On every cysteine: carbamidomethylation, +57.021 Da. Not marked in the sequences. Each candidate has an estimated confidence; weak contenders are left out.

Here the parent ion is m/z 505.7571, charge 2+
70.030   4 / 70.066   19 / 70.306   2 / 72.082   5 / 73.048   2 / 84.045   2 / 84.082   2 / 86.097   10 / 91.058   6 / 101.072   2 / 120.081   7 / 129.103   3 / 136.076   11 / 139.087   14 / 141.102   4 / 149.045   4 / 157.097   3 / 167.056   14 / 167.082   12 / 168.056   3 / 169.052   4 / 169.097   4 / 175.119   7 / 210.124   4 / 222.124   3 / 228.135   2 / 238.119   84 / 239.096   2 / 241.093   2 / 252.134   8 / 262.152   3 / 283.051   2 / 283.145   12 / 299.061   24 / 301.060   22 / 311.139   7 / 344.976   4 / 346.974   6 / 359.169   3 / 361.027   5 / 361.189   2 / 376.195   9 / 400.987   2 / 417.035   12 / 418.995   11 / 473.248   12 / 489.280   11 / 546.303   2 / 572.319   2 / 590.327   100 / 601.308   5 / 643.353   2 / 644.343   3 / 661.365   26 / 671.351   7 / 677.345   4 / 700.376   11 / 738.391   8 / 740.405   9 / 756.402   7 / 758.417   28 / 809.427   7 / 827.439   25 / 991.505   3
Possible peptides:
- YFVQPSNR - almost certain, 99%
Precursor error: +1.5 ppm
Intensity explained: 17%
Bond coverage: 5 of 7
From protein: Bis(5'-nucleosyl)-tetraphosphatase, symmetrical (apaH, A0ABD0BTQ4)
Observed mass: 1009.500 Da
Identified fragments: 175.12 -> y1+ | 376.20 -> y3+ | 473.25 -> y4+ | 601.31 -> y5+ | 700.38 -> y6+ | 311.14 -> b2+ | 359.17 -> y3-NH3+ | 283.15 -> a2+ | 70.07 -> imm P | 72.08 -> imm V | 84.05 -> imm Q-NH3 | 101.07 -> imm Q | 120.08 -> imm F | 136.08 -> imm Y

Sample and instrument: In terms of species, the sample is from Enterobacter cloacae. Experimental condition: strain: ATCC 23355; material: cell lysate; extract: streptavidin enrichment of click-labelled proteins. Digestion enzyme: trypsin. These spectra were measured on Q Exactive Plus. Note that fragments of known charge are reported as if singly charged.